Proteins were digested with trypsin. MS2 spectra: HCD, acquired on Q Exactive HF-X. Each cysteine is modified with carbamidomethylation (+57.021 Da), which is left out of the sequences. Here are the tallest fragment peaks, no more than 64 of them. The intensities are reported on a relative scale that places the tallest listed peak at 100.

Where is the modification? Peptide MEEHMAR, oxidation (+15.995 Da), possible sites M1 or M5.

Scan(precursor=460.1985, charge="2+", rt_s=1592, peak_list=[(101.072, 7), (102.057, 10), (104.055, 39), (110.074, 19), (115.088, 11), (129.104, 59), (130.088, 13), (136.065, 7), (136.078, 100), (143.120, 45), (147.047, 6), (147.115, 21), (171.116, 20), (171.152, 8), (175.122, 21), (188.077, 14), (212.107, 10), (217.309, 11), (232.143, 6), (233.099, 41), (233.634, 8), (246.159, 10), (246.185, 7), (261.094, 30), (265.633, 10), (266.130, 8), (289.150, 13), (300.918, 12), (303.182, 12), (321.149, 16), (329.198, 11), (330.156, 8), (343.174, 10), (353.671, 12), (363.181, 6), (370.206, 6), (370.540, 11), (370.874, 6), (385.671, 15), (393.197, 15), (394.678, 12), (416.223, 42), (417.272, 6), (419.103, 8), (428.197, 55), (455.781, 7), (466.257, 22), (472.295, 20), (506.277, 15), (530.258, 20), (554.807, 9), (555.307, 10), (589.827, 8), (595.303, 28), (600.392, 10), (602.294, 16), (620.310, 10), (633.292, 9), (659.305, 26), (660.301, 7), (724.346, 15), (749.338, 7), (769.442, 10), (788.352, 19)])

When tested against b2 at 261.094, y4 at 530.258 and y5 at 659.305, the placement at M5 holds and the placement at M1 does not. MEEHM(ox)AR, modified at M5.

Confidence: 0.99
Marked peaks:
102.057 → imm. E
104.055 → imm. M
110.074 → imm. H
175.122 → y1
233.099 → a2
233.634 → y4-CH4SO++
246.159 → y2
261.094 → b2
265.633 → y4++
321.149 → y5-H2O++
329.198 → y3-CH4SO
330.156 → y5++
385.671 → y6-H2O++
393.197 → y3
394.678 → y6++
428.197 → parent-CH4SO++
466.257 → y4-CH4SO
530.258 → y4
595.303 → y5-CH4SO
659.305 → y5
724.346 → y6-CH4SO
788.352 → y6